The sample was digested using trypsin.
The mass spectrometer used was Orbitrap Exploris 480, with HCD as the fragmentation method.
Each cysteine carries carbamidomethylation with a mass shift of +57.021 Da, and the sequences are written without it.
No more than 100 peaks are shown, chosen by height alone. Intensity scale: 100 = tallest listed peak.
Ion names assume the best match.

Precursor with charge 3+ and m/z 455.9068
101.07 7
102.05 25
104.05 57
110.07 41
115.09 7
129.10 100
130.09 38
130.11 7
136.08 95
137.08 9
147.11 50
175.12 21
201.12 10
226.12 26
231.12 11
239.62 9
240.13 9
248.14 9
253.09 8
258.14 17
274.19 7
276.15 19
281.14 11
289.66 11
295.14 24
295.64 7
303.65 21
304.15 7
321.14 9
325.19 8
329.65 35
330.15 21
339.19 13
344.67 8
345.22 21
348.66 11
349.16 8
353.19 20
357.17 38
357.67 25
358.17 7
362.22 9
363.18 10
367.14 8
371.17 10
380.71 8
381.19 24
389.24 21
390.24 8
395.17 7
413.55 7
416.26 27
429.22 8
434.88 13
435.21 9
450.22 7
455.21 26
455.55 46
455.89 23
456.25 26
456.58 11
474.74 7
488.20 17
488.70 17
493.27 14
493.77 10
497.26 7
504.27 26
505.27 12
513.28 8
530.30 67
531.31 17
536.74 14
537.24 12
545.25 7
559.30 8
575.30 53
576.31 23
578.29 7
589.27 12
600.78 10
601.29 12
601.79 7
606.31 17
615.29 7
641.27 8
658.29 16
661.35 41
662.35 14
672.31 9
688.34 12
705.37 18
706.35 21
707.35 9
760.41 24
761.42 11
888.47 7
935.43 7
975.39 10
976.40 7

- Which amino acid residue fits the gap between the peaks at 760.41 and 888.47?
  The gap comes to 128.06. The residue that fits is glutamine (Q), residue mass 128.06.

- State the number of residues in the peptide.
  12 residues.

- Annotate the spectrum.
  Imm-Q (101.07), Imm-M (104.05), Imm-H (110.07), y1 (175.12), b2-18 (226.12), b4^2 (239.62), y2 (274.19), b5-17^2 (295.14), b5-17^2 iso1 (295.64), b5^2 (303.65), b5^2 iso1 (304.15), PQV internal (325.19), b6-17^2 (344.67), y3 (345.22), b6^2 (353.19), b3-18 (363.18), y7^2 (380.71), b3 (381.19), y4 (416.26), y9^2 (493.27), y9^2 iso1 (493.77), y5-17 (513.28), y5 (530.30), y5 iso1 (531.31), b5-17 (589.27), y6 (661.35), y6 iso1 (662.35), b6-17 (688.34), b6 (705.37), y7 (760.41), y7 iso1 (761.42), y8 (888.47)

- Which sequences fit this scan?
  KDHPQVMNAAVR
ID confidence: 99%
Close rivals: none close
Probably mixed in: YKHNDMADLEK (3+), giving y1 (147.11), y2 (276.15), y3 (389.24), y4 (504.27), y5 (575.30), b5 (658.29), y6 (706.35), b8 (975.39)